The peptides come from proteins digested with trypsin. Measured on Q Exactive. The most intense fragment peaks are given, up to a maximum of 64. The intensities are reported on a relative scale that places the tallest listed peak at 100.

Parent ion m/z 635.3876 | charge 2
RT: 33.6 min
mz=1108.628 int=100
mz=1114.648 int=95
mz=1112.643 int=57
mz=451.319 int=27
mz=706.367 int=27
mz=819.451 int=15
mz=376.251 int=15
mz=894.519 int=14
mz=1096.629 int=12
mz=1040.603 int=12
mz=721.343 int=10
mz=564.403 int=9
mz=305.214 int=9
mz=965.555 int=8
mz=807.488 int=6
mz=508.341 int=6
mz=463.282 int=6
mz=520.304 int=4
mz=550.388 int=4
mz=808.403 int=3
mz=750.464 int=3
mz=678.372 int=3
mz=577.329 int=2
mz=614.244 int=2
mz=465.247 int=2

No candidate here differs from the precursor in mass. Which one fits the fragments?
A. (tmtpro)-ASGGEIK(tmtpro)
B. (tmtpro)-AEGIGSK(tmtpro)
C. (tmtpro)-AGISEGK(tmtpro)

(tmtpro)-ASGGEIK(tmtpro), candidate A. Tally of matched b and y ions: 11 for A, 4 for B and 5 for C.

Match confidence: confident, 99%
Annotated peaks: 305.214: cleaved tag, 376.251: b1, 451.319: y1, 463.282: b2, 520.304: b3, 564.403: y2, 577.329: b4, 678.372: a5, 706.367: b5, 750.464: y4, 807.488: y5, 819.451: b6, 894.519: y6